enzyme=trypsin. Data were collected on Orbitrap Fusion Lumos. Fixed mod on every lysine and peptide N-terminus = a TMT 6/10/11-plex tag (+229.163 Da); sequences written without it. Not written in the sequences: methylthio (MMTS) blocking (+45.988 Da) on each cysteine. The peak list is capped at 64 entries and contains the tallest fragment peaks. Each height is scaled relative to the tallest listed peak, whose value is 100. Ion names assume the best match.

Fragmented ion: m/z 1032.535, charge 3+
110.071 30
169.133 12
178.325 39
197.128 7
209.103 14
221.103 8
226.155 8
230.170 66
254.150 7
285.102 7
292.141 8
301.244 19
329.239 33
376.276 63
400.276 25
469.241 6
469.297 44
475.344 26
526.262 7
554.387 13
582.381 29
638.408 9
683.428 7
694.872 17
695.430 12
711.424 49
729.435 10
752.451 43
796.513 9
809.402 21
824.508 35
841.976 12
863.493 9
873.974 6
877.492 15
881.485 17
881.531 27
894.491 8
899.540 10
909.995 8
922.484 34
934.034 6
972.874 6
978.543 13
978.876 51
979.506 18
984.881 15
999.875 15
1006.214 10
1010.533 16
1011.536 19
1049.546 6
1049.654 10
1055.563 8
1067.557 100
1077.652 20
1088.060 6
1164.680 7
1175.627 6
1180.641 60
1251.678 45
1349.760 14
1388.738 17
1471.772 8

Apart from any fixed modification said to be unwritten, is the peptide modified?
Yes. The peptide carries the following: phosphorylation on S3 and oxidation on M14.

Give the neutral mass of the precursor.
Multiplying (m/z − 1.00728) by 3 gives a neutral mass of 3094.583 Da.

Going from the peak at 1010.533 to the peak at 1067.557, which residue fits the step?
Gap: 57.024 | Match: glycine (G) | Residue mass: 57.021

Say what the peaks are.
mz,ion
110.07,imm(H)
169.13,int(PV-CO)
197.13,int(PV)
209.10,int(HA)
230.17,tag ion
254.15,int(GPV)
285.10,int(M(ox)H)
301.24,a1
329.24,b1
376.28,y1
400.28,b2
469.24,int(PVSGQ)
469.30,b3-H3PO4
475.34,y2
582.38,b4-H3PO4
638.41,y3
694.87,y11(2+)
695.43,y4
711.42,b5-H3PO4
752.45,y5
809.40,b5
824.51,b6-H3PO4
873.97,b15-H3PO4(2+)
881.49,y6
881.53,b7-H3PO4
894.49,a6
922.48,b6
979.51,b7
999.88,prec-H3PO4(3+)
1010.53,y7
1011.54,y7 M+1
1049.55,y8-H2O
1067.56,y8
1077.65,b9-H3PO4
1164.68,b10-H3PO4
1175.63,b9
1180.64,y9
1251.68,y10
1349.76,b12-H3PO4
1388.74,y11
1471.77,y12-CH4SO

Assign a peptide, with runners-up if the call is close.
VAS(ph)IEIGPVSGQIM(ox)HAIGEEGGYVK
Estimated confidence: high